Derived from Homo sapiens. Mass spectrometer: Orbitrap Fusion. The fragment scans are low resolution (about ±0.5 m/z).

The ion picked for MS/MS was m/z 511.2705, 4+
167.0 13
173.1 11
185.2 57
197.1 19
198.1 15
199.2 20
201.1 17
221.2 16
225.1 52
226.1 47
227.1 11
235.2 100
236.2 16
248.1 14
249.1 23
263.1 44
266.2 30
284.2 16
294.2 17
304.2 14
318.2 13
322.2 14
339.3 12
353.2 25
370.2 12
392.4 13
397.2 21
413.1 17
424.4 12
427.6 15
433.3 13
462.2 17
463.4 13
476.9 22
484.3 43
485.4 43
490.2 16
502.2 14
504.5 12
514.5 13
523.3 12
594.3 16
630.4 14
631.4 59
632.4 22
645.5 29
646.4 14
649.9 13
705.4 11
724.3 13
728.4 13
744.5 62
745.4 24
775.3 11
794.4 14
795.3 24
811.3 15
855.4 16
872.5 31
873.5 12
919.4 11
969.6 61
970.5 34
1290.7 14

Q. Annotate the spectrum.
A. 185.2 -> y1; 199.2 -> y3^2; 235.2 -> a2; 263.1 -> b2; 266.2 -> y2-H2O; 284.2 -> y2; 322.2 -> a3; 397.2 -> y3; 484.3 -> y4; 631.4 -> y5; 632.4 -> y5+i; 649.9 -> b11^2; 724.3 -> a6; 744.5 -> y6; 745.4 -> y6+i; 855.4 -> y7-NH3; 872.5 -> y7; 873.5 -> y7+i; 919.4 -> b8-NH3; 969.6 -> y8; 970.5 -> y8+i; 1290.7 -> y11

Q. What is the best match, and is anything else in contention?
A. YVSHQHPSHPQLFSIVR[+10.0083] (prob. 0.99)

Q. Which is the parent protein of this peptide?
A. Folliculin (FLCN, Q8NFG4), residues 106 to 122.